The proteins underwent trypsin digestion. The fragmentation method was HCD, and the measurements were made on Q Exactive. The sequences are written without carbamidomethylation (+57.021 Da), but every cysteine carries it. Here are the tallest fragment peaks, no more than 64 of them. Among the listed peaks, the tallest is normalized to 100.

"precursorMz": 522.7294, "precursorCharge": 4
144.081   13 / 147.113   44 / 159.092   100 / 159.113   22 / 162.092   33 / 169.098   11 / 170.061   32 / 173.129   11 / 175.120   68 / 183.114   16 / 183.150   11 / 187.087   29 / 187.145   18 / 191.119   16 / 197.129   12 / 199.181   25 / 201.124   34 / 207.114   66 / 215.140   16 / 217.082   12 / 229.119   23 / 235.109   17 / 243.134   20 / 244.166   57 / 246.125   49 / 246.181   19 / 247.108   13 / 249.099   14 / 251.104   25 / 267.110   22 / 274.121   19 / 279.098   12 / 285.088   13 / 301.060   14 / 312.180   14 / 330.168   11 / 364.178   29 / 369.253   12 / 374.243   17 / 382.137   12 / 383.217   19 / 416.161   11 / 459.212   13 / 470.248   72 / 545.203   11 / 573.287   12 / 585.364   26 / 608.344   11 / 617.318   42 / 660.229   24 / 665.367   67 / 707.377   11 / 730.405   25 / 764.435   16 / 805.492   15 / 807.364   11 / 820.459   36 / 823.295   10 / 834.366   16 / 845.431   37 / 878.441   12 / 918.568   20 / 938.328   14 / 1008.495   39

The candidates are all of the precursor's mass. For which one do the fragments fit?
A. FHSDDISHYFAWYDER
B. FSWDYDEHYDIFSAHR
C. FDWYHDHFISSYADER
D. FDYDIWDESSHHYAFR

FSWDYDEHYDIFSAHR, candidate B. Ion types: b and y; matched: 1 for A, 11 for B, 1 for C and 1 for D.

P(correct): 99%
Peaks accounted for: 159.09: immonium W, 175.12: y1, 207.11: a2, 235.11: b2, 312.18: y2, 382.14: int DEH, 383.22: y3, 416.16: int HYD, 470.25: y4, 545.20: int YDEH, 573.29: y9^2+, 617.32: y5, 730.41: y6, 834.37: y13^2+, 845.43: y7, 1008.50: y8